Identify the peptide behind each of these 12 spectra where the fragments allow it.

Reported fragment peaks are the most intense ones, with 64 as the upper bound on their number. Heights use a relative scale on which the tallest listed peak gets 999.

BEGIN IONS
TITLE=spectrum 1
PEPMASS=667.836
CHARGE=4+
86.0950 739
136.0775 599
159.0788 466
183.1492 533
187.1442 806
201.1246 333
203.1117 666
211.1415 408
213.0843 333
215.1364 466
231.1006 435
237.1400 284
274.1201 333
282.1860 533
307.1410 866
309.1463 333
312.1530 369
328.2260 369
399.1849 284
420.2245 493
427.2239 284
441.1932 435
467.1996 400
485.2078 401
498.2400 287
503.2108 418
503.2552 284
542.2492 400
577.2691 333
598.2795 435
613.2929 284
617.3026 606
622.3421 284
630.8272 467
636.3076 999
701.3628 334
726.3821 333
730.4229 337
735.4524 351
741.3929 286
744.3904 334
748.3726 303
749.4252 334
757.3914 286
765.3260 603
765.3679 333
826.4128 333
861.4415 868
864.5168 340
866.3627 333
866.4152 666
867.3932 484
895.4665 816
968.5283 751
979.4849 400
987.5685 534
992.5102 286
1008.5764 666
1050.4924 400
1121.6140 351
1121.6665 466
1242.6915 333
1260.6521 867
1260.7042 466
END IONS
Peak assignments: L/I immonium = 86.10, b2 = 159.08, y2 = 307.14, y3 = 420.22, b6-H2O = 503.21, y11++ = 630.83, y5 = 636.31, b9 = 861.44, y8 = 979.48, y11 = 1260.65
Candidate sequences:
1. SASSSTINLMVSTEPLALTETDIC(+57.02)K, probability 0.90

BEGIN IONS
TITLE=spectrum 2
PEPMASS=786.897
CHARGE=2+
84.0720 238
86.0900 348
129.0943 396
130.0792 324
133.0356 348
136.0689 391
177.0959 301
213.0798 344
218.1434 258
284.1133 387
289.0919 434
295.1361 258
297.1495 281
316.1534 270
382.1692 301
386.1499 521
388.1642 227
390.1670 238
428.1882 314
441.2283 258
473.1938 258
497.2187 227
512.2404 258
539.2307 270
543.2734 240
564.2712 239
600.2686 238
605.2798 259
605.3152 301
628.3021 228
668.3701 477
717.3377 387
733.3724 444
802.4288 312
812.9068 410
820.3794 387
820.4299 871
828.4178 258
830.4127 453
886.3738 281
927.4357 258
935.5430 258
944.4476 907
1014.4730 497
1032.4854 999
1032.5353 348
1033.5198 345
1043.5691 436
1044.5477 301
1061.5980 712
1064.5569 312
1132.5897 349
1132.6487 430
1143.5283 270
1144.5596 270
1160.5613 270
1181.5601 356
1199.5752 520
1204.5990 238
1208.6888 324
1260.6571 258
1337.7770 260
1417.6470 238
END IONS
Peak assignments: nothing assigned
Candidate sequences: none found

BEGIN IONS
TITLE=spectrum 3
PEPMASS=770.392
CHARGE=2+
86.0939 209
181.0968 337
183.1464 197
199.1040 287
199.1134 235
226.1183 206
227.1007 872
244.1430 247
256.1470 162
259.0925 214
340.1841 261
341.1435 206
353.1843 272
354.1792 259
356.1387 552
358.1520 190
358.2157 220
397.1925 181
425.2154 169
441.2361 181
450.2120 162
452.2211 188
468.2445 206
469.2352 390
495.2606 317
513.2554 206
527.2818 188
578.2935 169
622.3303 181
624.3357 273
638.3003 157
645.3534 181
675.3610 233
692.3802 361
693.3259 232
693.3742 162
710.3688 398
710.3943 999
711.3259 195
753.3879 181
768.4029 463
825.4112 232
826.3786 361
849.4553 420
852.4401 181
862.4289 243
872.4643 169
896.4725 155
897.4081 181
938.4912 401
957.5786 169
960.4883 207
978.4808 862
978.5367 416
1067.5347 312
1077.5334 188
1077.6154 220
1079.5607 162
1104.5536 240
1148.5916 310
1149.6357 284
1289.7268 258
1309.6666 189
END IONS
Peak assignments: nothing assigned
Candidate sequences: no peptide assigned

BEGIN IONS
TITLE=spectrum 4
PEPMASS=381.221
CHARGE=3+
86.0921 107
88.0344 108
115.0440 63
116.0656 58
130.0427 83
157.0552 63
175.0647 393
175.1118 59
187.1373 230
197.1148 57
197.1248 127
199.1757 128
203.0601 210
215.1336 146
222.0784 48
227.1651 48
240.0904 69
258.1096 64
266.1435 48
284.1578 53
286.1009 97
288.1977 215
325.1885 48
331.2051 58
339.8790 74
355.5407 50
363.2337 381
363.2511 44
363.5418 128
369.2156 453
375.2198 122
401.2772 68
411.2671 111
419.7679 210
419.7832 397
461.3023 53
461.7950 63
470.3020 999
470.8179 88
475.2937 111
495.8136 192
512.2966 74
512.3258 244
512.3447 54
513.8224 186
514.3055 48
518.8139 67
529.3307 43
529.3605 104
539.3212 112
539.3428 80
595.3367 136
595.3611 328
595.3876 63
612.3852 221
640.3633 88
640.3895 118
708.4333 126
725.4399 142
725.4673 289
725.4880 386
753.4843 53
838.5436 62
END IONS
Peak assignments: nothing assigned
Candidate sequences: no confident match

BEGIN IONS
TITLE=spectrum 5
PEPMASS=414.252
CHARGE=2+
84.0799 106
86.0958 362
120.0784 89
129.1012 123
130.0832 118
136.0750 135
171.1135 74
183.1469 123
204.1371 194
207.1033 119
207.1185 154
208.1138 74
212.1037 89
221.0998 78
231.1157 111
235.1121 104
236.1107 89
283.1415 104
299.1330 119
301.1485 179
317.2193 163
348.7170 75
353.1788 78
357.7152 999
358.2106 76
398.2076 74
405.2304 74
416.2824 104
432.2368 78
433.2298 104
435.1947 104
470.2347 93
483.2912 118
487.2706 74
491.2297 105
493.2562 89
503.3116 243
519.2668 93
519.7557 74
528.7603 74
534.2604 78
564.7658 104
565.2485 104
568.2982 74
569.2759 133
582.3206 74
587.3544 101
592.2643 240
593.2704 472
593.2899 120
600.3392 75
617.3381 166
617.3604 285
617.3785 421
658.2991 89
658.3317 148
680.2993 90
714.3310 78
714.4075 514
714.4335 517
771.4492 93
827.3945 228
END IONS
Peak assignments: nothing assigned
Candidate sequences: none found

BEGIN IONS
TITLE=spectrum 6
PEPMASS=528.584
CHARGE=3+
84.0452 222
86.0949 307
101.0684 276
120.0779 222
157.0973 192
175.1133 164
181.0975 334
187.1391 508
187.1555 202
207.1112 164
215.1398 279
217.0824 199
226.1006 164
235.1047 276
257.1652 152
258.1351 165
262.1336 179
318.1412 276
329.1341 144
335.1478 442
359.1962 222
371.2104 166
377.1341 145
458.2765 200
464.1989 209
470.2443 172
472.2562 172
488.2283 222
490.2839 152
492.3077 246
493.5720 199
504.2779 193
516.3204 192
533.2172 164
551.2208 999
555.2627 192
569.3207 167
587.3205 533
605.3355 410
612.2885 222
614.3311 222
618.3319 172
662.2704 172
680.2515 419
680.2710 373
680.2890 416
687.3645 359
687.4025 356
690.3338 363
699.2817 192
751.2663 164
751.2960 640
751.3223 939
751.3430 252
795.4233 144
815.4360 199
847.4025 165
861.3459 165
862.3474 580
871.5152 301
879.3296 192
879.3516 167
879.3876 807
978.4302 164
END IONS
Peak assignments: nothing assigned
Candidate sequences: unidentified

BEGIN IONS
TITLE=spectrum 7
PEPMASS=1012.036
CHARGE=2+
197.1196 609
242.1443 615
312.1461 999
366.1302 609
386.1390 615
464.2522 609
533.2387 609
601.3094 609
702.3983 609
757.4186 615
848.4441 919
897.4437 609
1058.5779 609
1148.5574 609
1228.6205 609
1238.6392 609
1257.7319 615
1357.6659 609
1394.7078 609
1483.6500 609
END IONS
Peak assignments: nothing assigned
Candidate sequences: unknown

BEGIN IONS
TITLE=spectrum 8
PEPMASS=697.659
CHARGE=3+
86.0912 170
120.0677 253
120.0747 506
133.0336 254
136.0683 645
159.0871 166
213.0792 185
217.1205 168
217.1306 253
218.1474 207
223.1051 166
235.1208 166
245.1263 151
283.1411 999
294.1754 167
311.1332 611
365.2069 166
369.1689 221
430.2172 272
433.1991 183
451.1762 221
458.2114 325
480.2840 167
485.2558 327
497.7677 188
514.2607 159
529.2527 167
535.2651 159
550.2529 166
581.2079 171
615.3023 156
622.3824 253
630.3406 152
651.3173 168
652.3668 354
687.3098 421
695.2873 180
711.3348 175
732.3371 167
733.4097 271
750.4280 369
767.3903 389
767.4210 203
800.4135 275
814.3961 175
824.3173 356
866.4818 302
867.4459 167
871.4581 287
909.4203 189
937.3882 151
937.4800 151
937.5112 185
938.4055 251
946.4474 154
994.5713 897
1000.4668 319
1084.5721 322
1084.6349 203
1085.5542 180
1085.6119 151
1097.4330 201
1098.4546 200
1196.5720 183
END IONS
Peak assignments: nothing assigned
Candidate sequences: unidentified

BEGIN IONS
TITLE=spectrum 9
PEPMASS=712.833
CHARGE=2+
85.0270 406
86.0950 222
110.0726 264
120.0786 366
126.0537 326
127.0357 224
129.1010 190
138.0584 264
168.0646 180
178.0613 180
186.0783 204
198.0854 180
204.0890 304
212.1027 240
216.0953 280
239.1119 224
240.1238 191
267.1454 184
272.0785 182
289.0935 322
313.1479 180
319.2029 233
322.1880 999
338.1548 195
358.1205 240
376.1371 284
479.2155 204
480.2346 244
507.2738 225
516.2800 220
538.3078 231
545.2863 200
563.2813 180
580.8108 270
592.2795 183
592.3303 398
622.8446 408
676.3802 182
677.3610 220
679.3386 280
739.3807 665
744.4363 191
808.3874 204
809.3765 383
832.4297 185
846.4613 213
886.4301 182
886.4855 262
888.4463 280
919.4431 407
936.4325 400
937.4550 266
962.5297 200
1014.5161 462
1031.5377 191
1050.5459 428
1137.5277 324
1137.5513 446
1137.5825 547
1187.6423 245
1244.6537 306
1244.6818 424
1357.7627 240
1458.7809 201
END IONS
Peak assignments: L/I immonium = 86.10, F immonium = 120.08, b2 = 289.09, y2 = 322.19, b3-H2O = 358.12, y5 = 679.34, y6 = 808.39, y7 = 936.43
Candidate sequences:
1. C(+57.02)QSLQEELDFR, probability 0.55

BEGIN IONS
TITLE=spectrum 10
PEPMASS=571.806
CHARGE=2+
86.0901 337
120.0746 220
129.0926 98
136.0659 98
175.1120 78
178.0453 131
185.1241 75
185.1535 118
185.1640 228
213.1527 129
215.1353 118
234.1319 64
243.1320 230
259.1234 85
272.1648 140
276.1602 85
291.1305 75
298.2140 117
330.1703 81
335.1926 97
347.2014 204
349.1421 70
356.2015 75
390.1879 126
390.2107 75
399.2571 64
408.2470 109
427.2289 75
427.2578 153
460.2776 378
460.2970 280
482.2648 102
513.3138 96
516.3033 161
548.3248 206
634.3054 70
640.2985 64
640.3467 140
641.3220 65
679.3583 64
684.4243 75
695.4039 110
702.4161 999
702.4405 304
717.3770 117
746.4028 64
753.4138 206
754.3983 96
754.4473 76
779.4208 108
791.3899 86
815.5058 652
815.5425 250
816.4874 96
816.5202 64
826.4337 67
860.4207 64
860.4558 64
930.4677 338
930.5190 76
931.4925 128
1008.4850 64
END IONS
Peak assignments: nothing assigned
Candidate sequences: unidentified

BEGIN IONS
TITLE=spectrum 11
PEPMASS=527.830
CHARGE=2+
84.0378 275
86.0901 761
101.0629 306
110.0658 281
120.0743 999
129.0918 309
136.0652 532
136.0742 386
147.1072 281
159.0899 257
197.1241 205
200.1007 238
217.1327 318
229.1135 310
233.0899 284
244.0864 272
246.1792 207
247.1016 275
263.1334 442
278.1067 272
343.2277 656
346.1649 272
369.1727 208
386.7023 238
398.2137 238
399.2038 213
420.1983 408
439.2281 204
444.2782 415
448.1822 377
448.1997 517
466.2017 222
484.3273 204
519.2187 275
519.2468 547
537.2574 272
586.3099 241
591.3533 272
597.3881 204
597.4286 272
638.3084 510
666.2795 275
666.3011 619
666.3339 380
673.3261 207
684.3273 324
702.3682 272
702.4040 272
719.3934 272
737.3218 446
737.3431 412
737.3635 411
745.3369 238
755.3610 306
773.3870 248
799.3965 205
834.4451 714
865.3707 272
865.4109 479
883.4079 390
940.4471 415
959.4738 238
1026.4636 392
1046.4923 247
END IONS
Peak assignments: nothing assigned
Candidate sequences: no reliable match

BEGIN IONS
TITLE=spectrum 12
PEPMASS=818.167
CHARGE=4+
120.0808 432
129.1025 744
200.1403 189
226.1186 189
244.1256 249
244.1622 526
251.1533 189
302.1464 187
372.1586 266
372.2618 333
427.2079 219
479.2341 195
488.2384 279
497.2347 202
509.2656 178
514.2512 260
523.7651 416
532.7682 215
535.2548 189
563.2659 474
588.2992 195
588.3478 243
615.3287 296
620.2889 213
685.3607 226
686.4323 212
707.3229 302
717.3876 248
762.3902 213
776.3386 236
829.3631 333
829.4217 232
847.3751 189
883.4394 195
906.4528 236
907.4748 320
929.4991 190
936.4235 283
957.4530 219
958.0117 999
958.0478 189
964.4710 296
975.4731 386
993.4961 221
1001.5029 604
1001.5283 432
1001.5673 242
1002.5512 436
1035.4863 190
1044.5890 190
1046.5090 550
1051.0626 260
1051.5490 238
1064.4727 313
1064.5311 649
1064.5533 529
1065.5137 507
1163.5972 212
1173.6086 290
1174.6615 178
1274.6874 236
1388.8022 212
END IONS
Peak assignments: nothing assigned
Candidate sequences: no reliable match

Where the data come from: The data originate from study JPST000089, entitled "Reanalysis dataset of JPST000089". Organism(s): Homo sapiens. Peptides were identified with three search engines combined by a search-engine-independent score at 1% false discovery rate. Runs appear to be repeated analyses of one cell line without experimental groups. Fibroblast protein digest analysed without prefractionation on a 2 m monolithic silica C18 capillary column, TripleTOF 5600; searched with ProteinPilot, X!Tandem and Comet against UniProt/Swiss-Prot human, 1% FDR by target-decoy. The peptides come from proteins digested with trypsin. Measurements were performed with TripleTOF 5600 as the instrument.